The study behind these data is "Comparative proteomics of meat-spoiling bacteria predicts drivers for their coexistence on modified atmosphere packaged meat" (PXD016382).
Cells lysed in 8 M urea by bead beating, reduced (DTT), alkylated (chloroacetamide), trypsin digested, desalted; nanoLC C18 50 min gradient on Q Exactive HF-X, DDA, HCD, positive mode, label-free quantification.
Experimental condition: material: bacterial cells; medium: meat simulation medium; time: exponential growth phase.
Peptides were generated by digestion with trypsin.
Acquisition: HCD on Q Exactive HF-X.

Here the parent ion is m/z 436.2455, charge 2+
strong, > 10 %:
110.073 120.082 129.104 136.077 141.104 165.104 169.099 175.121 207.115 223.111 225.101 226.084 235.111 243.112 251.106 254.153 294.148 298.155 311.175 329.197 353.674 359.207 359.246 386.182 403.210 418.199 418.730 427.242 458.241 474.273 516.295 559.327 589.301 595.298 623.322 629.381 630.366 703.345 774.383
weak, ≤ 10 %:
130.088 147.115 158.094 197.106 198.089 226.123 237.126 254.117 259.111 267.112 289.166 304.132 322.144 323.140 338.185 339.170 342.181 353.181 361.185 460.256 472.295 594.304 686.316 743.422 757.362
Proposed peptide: QNILNNR [0.99]
Formula: C35H62N14O12; Cleavages seen: 6 of 6; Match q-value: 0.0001; Source protein: Uncharacterized protein (C122C_1216, A0A9Q3XU65); Location: 32-38; Order not shown by the fragments: none
What each peak is: y4 = 516.30, y1 = 175.12, y3 = 403.21, precursor-H2O++ = 427.24, y5 = 629.38, b2-H2O = 225.10, b2-NH3 = 226.08, b2 = 243.11, y3-NH3 = 386.18, y6 = 743.42, y2 = 289.17, b3-NH3 = 339.17, b3-H2O = 338.19, int LNN = 342.18, y1-NH3 = 158.09